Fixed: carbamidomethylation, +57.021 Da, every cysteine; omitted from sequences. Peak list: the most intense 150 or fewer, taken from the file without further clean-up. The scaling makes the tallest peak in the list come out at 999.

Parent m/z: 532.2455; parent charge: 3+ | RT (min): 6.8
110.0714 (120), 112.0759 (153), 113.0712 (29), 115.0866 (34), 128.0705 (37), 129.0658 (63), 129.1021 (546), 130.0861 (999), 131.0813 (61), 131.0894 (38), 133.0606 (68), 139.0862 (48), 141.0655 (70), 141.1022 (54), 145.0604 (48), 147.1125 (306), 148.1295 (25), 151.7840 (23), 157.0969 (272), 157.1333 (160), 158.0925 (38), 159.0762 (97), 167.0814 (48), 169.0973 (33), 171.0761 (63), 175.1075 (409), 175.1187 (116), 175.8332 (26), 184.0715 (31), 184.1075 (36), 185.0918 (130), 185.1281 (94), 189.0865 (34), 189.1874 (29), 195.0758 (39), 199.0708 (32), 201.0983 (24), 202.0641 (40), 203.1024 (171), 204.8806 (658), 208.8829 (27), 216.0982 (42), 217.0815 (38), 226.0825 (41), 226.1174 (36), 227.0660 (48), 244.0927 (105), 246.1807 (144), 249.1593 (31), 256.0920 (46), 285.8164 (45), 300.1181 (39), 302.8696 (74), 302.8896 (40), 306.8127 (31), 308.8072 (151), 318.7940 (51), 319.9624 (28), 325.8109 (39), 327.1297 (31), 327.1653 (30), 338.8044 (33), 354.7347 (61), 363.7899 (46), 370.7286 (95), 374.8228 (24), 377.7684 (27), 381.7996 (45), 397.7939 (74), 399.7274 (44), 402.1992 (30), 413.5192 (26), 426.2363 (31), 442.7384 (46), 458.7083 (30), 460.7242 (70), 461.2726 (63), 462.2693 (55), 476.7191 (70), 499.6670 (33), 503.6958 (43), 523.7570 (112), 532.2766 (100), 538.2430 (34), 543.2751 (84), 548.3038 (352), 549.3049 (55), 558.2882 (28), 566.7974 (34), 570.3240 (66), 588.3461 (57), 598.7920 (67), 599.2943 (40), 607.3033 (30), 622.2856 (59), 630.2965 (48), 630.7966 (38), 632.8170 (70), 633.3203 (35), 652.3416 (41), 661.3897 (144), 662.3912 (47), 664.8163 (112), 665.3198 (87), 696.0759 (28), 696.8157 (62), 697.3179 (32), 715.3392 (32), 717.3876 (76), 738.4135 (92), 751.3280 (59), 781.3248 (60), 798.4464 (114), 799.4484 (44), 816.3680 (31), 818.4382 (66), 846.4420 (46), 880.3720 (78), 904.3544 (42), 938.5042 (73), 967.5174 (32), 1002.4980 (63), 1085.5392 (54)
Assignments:
m/z 147.1125: y1 +K
m/z 246.1807: y2 +V
m/z 461.2726: y4 +SQ
m/z 548.3038: y5 +S
m/z 661.3897: y6 +I
m/z 798.4464: y7 +H
m/z 399.7274: y7(2+)
m/z 1002.4980: y9 +GM[Oxidation]
m/z 696.8157: y12(2+) +DQM[Oxidation]
m/z 203.1024: b2 +TT
m/z 129.1021: y1-18
m/z 130.0861: y1-17
m/z 938.5042: y9-64
m/z 1085.5392: y10-64
m/z 630.2965: y11-18(2+)
m/z 664.8163: y12-64(2+)
m/z 185.0918: b2-18
m/z 300.1181: b3-18
m/z 175.1075: a2
m/z 402.1992: int. SSQV
m/z 110.0714: H immonium
m/z 131.0894: y1-17+i
m/z 549.3049: y5+i
m/z 630.7966: y11-18(2+)+i
m/z 662.3912: y6+i
m/z 665.3198: y12-64(2+)+i
m/z 697.3179: y12(2+)+i
m/z 799.4484: y7+i
Peptide matches:
- TTDQM[Oxidation]GM[Oxidation]HISSQVK: 99%
PTMs: oxidation on M5 and oxidation on M7
Calculated monoisotopic mass: 1593.7127 Da
Precursor error: +1.2 ppm
Matched intensity: 43%
Protein match: Titin (Ttn, A2ASS6)
Species: Mus musculus

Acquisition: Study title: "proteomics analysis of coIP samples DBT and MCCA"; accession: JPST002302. organism=Mus musculus. Sample details: genotype: wild type; treatment: IgG control pull-down. The proteins were cleaved with trypsin. For these measurements the instrument was Q Exactive and fragmentation was done by HCD.